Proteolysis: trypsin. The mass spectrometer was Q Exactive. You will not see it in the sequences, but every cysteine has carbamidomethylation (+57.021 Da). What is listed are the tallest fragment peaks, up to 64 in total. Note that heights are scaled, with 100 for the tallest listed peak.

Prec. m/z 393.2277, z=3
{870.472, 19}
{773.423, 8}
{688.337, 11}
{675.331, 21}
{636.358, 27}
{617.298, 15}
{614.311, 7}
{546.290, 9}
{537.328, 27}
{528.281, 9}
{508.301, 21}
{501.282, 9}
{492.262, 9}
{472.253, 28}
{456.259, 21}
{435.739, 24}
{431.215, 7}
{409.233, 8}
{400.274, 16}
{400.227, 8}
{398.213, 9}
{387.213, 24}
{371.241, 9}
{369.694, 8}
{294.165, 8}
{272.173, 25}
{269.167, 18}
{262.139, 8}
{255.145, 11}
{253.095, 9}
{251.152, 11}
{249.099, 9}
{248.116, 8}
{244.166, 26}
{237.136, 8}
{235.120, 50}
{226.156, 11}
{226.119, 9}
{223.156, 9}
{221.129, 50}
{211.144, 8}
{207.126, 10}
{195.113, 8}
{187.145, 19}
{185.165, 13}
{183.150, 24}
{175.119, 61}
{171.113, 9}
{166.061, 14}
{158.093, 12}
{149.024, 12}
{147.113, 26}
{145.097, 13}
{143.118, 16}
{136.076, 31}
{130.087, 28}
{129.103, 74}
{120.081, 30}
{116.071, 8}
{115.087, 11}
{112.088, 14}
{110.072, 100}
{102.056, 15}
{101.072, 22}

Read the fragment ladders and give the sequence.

Precursor record: m/z 393.2277 | charge 3+ | neutral mass 1176.661 Da.

y series, C-terminal end first, starting from the mass of water plus a proton (19.018):
y1 175.119: +156.101 = R
y2 272.173: +97.054 = P
y3 371.241: +99.068 = V
y4 508.301: +137.060 = H
y5 636.358: +128.057 = Q
y6 773.423: +137.065 = H
y7 870.472: +97.049 = P
MH+ minus the last y ion: 307.20 = an unread stretch

These singly charged ions give only part of the sequence: [307.20 Da]PHQHVPR.

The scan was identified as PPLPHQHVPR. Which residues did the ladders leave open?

PPL weighs 307.190, for the gap of 307.20.
The whole peptide comes to 1176.652 Da, against 1176.661 measured.

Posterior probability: 0.90
Matched peaks:
110.072  imm(H)
175.119  y1
636.358  y5
272.173  y2
435.739  y7++
387.213  y6++
101.072  imm(Q)
508.301  y4
870.472  y7
112.088  imm(R-NH3)
158.093  y1-NH3
255.145  y2-NH3
371.241  y3
773.423  y6
195.113  b2